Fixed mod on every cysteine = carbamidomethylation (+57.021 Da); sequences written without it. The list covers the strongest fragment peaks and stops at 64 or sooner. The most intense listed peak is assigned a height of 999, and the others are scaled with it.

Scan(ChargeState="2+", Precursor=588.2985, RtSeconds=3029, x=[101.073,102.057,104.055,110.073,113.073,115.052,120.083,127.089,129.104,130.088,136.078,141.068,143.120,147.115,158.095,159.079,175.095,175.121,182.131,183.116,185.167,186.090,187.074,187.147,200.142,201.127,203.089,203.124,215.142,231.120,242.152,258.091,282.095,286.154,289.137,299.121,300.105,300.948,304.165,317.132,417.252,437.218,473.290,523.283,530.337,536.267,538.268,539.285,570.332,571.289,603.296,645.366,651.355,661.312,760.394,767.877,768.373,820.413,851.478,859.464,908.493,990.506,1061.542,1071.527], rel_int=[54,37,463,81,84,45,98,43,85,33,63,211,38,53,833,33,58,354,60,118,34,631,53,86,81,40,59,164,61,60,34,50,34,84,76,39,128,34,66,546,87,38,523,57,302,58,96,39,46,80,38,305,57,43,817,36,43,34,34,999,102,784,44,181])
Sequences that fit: {"NAMVDDLLER": "99%"}
Molecular formula: C48H82N14O18S
Precursor error: +14.6 ppm
Matched intensity: 68%
Bonds covered: 9 of 9
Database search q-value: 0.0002
From protein: ABC transporter ATP-binding protein (oppF, A0A1D2KE04)
Neutral mass: 1174.582 Da
Order not fixed by the main ion series: none
Annotation: 102.057: imm. E; 104.055: imm. M; 158.095: a2; 175.121: y1; 186.090: b2; 203.089: int. AM; 203.124: int. MV-CO; 231.120: int. MV; 286.154: y2-H2O; 289.137: a3; 299.121: b3-H2O; 300.105: b3-NH3; 304.165: y2; 317.132: b3; 417.252: y3; 530.337: y4; 645.366: y5; 760.394: y6; 859.464: y7; 990.506: y8; 1061.542: y9
Looks chimeric with: QVTLDCHGSLLTFDR, 3+, precursor 587.97. Ions: 437.218: y3; 538.268: y4; 651.355: y5; 851.478: y7; 908.493: y8

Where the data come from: Experimental condition: material: bacterial cells; medium: meat simulation medium; time: exponential growth phase. For digestion, trypsin was used. Acquisition details: instrument Q Exactive HF-X, fragmentation HCD.